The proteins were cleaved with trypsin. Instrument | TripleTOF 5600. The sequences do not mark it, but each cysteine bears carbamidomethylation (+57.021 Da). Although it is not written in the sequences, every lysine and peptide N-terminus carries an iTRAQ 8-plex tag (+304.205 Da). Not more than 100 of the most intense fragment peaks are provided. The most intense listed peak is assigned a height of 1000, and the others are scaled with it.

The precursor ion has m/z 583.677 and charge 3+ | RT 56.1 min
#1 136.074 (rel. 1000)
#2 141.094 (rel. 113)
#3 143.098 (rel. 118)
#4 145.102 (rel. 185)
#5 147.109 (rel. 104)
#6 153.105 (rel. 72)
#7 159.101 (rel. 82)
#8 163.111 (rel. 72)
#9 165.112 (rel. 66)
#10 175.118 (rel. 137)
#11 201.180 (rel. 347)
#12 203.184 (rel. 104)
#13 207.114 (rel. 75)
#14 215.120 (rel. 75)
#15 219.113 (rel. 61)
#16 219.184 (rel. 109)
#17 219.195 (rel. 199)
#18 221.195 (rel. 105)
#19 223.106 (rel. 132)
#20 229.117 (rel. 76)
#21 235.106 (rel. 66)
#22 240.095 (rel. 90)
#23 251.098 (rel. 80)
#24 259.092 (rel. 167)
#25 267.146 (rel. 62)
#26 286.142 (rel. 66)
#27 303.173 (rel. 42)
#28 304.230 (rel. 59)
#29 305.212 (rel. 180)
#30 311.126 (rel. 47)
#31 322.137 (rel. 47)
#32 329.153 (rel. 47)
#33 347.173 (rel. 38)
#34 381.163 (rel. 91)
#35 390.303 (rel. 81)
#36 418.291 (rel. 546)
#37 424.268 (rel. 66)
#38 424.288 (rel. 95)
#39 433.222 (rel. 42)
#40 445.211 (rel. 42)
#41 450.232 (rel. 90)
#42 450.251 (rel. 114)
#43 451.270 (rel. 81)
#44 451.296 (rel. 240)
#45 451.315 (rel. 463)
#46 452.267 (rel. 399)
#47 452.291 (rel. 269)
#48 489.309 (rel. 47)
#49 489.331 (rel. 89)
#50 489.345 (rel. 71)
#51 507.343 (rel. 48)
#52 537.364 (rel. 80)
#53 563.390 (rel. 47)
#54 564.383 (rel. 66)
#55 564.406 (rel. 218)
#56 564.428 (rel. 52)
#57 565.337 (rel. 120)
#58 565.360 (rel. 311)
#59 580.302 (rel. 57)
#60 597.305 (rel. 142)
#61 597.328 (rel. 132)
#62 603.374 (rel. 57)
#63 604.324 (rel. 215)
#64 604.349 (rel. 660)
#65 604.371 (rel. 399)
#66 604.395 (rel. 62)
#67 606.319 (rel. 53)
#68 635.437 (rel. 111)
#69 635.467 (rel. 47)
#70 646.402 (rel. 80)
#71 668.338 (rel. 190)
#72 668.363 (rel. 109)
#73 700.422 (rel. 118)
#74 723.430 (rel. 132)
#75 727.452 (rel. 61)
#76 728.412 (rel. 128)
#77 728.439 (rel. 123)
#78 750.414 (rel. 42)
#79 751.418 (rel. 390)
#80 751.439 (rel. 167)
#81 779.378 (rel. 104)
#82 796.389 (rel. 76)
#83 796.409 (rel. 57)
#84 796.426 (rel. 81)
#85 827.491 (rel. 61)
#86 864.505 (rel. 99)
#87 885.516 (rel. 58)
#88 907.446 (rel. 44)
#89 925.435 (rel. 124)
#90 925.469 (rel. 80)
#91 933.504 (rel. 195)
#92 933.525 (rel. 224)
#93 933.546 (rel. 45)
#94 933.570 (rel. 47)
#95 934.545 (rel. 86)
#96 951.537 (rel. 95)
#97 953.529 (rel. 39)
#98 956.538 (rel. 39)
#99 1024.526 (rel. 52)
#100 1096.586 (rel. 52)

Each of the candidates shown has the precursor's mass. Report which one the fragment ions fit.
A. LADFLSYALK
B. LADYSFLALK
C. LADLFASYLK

Answer: A

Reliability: 0.99
Marked peaks:
ion	m/z
imm. Y	136.07
cleaved tag	305.21
int. SYA	322.14
a1	390.30
b1	418.29
y1	451.32
b2	489.33
y2	564.41
b3	604.37
y3	635.44
a4	723.43
b4	751.44
b5	864.51
y5	885.52
b6-H2O	933.53
b6	951.54
b7-H2O	1096.59